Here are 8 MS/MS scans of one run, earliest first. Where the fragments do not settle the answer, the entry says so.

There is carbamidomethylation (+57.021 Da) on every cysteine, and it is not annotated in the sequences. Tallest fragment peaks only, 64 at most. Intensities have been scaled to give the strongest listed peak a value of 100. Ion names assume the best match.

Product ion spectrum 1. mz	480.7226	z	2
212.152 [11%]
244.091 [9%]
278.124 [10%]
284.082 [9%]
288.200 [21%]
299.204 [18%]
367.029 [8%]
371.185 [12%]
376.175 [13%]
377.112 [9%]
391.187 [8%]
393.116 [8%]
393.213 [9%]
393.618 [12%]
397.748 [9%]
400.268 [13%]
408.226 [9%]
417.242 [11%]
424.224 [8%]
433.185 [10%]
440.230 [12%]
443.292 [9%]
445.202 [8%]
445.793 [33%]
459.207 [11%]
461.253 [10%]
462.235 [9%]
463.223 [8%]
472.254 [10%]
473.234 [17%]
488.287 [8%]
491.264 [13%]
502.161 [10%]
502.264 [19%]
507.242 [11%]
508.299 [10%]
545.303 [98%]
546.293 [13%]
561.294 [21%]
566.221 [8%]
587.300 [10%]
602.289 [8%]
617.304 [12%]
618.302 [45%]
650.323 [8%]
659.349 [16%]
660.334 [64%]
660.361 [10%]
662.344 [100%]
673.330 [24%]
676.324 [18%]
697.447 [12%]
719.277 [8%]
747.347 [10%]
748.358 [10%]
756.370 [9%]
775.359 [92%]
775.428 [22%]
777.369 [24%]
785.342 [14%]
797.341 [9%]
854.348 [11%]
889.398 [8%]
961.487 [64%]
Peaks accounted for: 288.20 y2 +IR | 417.24 y3 +E | 488.29 y4 +A | 545.30 y5 +G | 660.33 y6 +N(+0.98) | 775.36 y7 +D | 889.40 y8 +N | 445.20 y8++ | 284.08 b3-NH3 | 244.09 int N(+0.98)GA
Best candidate: ANDN(+0.98)GAEIR
Probability correct: 0.98
From protein: Exported protein (CCNA_01521, A0A0H3C6U0)
Residues: 194-202
Observed mass: 959.431 Da

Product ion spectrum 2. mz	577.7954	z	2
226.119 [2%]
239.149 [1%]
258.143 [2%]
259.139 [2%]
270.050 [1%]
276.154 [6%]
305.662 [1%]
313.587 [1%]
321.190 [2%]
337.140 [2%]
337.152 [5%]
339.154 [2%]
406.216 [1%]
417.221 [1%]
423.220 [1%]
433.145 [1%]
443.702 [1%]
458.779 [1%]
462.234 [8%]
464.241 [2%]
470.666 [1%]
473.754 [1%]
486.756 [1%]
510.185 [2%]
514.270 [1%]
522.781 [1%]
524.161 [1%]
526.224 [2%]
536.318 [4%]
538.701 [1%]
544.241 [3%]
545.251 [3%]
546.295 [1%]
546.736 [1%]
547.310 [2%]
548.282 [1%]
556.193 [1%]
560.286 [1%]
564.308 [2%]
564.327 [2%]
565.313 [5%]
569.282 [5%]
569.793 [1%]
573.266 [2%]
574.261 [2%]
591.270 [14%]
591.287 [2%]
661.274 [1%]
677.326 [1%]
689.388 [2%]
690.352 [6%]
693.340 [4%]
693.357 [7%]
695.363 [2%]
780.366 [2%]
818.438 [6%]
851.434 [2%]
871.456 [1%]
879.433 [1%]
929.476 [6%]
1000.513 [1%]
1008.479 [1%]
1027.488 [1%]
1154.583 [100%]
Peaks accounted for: 276.15 y2 +EK | 462.23 y3 +W | 591.27 y4 +E | 690.35 y5 +V | 818.44 y6 +K | 473.75 y7++ +Q | 337.15 b3 +(-18.01)-EPQ | 564.31 b5 +KV | 693.36 b6 +E | 879.43 b7 +W | 1008.48 b8 +E | 258.14 y2-H2O | 573.27 y4-H2O | 574.26 y4-NH3 | 929.48 y7-NH3 | 546.30 b5-H2O | 536.32 a5 | 851.43 a7 | 569.28 prec-NH3++ | 1154.58 prec | 544.24 int VEWE
Best candidate: (-18.01)-EPQKVEWEK
Probability correct: 0.70
Observed mass: 1153.576 Da

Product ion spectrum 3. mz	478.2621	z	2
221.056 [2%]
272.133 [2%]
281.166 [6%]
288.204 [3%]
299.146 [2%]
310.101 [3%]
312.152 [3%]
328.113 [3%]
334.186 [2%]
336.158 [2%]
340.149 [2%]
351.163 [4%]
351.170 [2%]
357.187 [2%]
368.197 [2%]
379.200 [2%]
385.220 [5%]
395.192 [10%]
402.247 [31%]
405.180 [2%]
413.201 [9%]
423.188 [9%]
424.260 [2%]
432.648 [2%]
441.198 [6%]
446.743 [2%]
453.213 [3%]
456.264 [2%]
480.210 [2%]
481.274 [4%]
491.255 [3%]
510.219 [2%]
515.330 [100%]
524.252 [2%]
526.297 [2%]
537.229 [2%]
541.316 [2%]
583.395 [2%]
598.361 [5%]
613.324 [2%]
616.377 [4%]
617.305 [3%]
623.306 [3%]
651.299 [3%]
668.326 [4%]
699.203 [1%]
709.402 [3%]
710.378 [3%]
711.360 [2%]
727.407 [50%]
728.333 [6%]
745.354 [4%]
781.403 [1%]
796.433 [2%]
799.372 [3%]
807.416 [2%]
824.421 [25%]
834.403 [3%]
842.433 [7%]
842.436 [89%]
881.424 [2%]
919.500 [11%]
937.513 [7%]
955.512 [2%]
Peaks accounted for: 288.20 y2 +LR | 402.25 y3 +N | 515.33 y4 +L | 616.38 y5 +T | 727.41 y6 +E(-18.01) | 842.44 y7 +D | 340.15 b3 +IDE(-18.01) | 441.20 b4 +T | 668.33 b6 +LN | 781.40 b7 +L | 385.22 y3-NH3 | 598.36 y5-H2O | 709.40 y6-H2O | 710.38 y6-NH3 | 824.42 y7-H2O | 423.19 b4-H2O | 651.30 b6-NH3 | 312.15 a3 | 413.20 a4 | 310.10 int DE(-18.01)T-H2O | 328.11 int DE(-18.01)T
Best candidate: IDE(-18.01)TLNLR
Probability correct: 0.75
Other possibilities: IDET(-18.01)LNLR (prob. 0.15)
Same sequence; the site is what is uncertain.
From protein: TonB-dependent receptor (CCNA_00028, A0A0H3C5S7)
Residues: 320-327
Observed mass: 954.510 Da

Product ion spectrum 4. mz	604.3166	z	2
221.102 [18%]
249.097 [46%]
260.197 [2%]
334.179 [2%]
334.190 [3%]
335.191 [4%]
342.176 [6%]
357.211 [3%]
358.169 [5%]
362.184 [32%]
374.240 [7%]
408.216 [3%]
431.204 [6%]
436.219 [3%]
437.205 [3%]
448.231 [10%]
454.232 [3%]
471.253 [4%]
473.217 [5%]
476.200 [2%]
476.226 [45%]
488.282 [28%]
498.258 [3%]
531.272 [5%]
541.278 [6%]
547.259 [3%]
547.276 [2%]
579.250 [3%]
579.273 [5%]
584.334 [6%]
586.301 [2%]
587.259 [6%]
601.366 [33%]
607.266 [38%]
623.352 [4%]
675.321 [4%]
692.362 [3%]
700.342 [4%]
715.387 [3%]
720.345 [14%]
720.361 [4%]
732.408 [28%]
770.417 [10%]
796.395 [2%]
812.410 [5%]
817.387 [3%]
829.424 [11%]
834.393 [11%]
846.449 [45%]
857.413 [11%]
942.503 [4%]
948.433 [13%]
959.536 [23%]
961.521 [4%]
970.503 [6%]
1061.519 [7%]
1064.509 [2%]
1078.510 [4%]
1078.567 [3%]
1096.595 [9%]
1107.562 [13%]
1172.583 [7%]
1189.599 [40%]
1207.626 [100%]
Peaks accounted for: 260.20 y2 +LK | 374.24 y3 +N | 488.28 y4 +N | 601.37 y5 +L | 732.41 y6 +M | 846.45 y7 +N | 959.54 y8 +L | 1096.60 y9 +H | 249.10 b2 +(-18.01)-EH | 362.18 b3 +L | 476.23 b4 +N | 607.27 b5 +M | 720.35 b6 +L | 834.39 b7 +N | 948.43 b8 +N | 1061.52 b9 +L | 357.21 y3-NH3 | 471.25 y4-NH3 | 715.39 y6-NH3 | 829.42 y7-NH3 | 942.50 y8-NH3 | 221.10 a2 | 334.19 a3 | 448.23 a4 | 579.27 a5 | 1207.63 prec | 342.18 int LNN | 473.22 int NMLN
Best candidate: (-18.01)-EHLNMLNNLK
Probability correct: 0.75
Observed mass: 1206.619 Da

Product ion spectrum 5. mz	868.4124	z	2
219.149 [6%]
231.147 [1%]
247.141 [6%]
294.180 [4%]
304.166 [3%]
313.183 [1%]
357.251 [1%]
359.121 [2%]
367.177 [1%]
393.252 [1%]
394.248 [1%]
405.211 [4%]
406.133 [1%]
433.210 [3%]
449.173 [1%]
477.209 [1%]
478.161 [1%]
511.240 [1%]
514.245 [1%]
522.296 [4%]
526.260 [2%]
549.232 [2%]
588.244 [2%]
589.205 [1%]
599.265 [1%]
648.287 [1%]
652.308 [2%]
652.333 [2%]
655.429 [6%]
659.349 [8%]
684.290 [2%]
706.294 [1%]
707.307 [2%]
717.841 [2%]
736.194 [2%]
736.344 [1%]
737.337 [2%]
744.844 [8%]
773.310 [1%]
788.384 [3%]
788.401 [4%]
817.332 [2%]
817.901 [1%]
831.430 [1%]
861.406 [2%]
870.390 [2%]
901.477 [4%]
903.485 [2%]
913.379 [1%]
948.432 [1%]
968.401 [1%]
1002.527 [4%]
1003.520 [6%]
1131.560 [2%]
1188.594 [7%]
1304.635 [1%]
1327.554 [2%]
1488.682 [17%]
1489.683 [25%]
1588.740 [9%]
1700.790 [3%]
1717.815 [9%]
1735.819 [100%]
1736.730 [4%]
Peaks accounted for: 294.18 y2 +FK | 393.25 y3 +V | 522.30 y4 +E | 659.35 y5 +H | 788.40 y6 +E | 901.48 y7 +I | 1002.53 y8 +T | 1131.56 y9 +Q(+0.98) | 1188.59 y10 +G | 652.31 y11++ +D | 1489.68 y13 +GE | 1588.74 y14 +V | 247.14 b2 +FV | 304.17 b3 +G | 433.21 b4 +E | 948.43 b9 | 736.34 y13-H2O++ | 817.33 b8-H2O | 599.27 b11-NH3++ | 219.15 a2 | 405.21 a4 | 1735.82 prec | 359.12 int GEDG
Best candidate: FVGEDGQ(+0.98)TIEHEVFK
Probability correct: 0.98
From protein: Isocitrate dehydrogenase [NADP] (CCNA_02607, A0A0H3C9I5)
Residues: 156-170
Observed mass: 1734.810 Da

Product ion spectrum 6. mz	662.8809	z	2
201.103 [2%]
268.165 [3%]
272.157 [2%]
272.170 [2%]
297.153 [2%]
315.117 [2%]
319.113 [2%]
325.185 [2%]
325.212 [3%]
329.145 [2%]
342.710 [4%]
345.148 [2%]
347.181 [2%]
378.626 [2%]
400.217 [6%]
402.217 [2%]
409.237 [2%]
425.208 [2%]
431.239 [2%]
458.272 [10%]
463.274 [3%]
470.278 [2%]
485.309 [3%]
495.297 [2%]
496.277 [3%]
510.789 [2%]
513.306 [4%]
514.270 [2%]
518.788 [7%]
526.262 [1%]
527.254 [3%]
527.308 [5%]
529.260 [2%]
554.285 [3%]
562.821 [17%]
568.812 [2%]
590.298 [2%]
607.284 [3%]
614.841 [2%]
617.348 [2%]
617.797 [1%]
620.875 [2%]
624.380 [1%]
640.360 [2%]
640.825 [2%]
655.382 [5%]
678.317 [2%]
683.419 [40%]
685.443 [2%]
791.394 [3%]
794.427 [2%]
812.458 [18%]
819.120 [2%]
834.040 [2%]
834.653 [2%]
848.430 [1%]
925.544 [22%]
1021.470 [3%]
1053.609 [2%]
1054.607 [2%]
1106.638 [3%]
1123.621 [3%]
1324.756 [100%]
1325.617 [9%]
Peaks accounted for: 458.27 y4 | 683.42 y6 +PK | 812.46 y7 +E | 925.54 y8 +I | 463.27 y8++ | 1053.61 y9 +Q | 527.31 y9++ | 562.82 y10++ +A | 272.16 b3 +SIA | 400.22 b4 +Q | 513.31 b5 +I | 518.79 y9-NH3++ | 1106.64 y10-H2O | 495.30 b5-H2O | 496.28 b5-NH3 | 485.31 a5 | 1324.76 prec | 1054.61 y9 isotope
Best candidate: SIAQIEPKPVSR
Probability correct: 0.99
From protein: Cell division protein FtsZ (ftsZ, B8H080)
Residues: 323-334
Observed mass: 1323.747 Da

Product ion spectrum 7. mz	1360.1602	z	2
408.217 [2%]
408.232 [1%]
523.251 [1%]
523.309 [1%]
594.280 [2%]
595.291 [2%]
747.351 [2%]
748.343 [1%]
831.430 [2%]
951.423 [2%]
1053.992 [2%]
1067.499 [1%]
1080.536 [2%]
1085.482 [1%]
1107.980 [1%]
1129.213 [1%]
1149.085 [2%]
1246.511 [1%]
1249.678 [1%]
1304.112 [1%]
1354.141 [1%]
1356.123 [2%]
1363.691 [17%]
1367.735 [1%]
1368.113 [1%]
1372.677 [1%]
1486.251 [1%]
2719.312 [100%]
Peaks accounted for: 408.22 y4 | 523.25 y5 +N(+0.98) | 594.28 y6 +A | 1080.54 y12 | 748.34 b7 | 747.35 y8-NH3
Best candidate: LPTTGYDTYTDAVLGAGTSAAVAN(+0.98)GFGK
Probability correct: 0.55
Observed mass: 2718.306 Da

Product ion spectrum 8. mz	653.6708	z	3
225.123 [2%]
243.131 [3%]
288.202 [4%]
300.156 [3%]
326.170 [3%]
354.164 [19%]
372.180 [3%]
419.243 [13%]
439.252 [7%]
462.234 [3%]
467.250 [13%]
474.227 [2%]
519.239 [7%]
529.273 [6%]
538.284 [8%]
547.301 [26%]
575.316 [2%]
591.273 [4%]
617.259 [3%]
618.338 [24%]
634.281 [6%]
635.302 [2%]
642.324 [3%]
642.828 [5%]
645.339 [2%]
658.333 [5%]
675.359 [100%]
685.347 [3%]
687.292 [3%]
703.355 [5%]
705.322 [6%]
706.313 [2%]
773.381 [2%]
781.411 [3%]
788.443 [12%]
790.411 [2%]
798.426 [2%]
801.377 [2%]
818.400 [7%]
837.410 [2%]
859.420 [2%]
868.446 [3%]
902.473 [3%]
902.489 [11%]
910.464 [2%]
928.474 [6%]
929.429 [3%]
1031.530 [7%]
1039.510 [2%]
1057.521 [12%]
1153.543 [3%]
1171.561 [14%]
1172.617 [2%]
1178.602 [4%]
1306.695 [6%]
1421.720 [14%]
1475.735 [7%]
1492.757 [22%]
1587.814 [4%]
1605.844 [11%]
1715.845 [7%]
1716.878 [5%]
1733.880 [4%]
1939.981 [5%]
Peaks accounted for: 288.20 y2 +IR | 419.24 y3 +M | 547.30 y4 +Q | 618.34 y5 +A | 675.36 y6 +G | 788.44 y7 +L | 902.49 y8 +N | 1031.53 y9 +E | 1178.60 y10 +F | 1306.70 y11 +K | 1421.72 y12 +D | 1492.76 y13 +A | 1605.84 y14 +L | 1716.88 y15 +E(-18.01) | 243.13 b2 +EI | 354.16 b3 +E(-18.01) | 467.25 b4 +L | 538.28 b5 +A | 781.41 b7 +DK | 928.47 b8 +F | 1057.52 b9 +E | 1171.56 b10 +N | 642.83 b11++ +L | 658.33 y6-NH3 | 645.34 y11-NH3++ | 1475.74 y13-NH3 | 1587.81 y14-H2O | 225.12 b2-H2O | 635.30 b6-H2O | 910.46 b8-H2O | 1039.51 b9-H2O | 1153.54 b10-H2O | 326.17 a3 | 439.25 a4 | 300.16 int LAD | 462.23 int ADKF
Best candidate: EIE(-18.01)LADKFENLGAQMIR
Probability correct: 0.65
Other possibilities: E(-18.01)IELADKFENLGAQMIR (prob. 0.10); EIELAD(-18.01)KFENLGAQMIR (prob. 0.05)
Same sequence; the site is what is uncertain.
From protein: Chaperonin GroEL (groEL, B8H163)
Residues: 59-75
Observed mass: 1957.991 Da

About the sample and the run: Sample: Caulobacter vibrioides NA1000. Experimental condition: strain: NA1000; material: whole cells. Digestion of the proteins employed trypsin. Run on timsTOF Pro.